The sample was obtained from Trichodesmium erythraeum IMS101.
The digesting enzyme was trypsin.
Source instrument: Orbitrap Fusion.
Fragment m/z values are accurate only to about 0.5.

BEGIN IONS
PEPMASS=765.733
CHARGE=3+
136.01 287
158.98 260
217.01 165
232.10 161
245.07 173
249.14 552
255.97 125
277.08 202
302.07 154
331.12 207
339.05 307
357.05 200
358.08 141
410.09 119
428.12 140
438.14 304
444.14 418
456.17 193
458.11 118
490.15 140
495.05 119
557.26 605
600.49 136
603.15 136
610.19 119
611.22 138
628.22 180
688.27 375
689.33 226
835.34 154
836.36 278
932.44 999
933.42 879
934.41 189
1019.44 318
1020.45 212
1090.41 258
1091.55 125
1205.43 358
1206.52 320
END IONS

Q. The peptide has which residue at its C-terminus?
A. Arginine, R.

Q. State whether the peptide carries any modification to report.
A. No reportable modification.

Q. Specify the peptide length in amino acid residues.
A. Number of residues: 21.

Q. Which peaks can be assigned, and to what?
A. y2 +GR (232.10); y3 +V (331.12); y4 +I (444.14); y5 +I (557.26); y6 +M (688.27); y7 +F (835.34); y8 +P (932.44); y9 +S (1019.44); b2 +YI (277.08); b3-NH3 (357.05); a2 (249.14); y11^2 or b11^2 (603.15); b10 or y10 (1090.41); b11 or y11 (1205.43); imm. Y (136.01); imm. W (158.98); y9 isotope (1020.45)

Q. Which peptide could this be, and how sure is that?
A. YIPSATVTAWDASPFMIIVGR (almost certain)

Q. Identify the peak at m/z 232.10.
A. m/z 232.10 is y2: the last 2 residues (GR), charge 1+.

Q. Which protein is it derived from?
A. Methyltransferase type 11 (Tery_4441, Q10WE6), residues 155 to 175.

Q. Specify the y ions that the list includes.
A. y2, y3, y4, y5, y6, y7, y8 and y9.

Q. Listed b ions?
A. b2.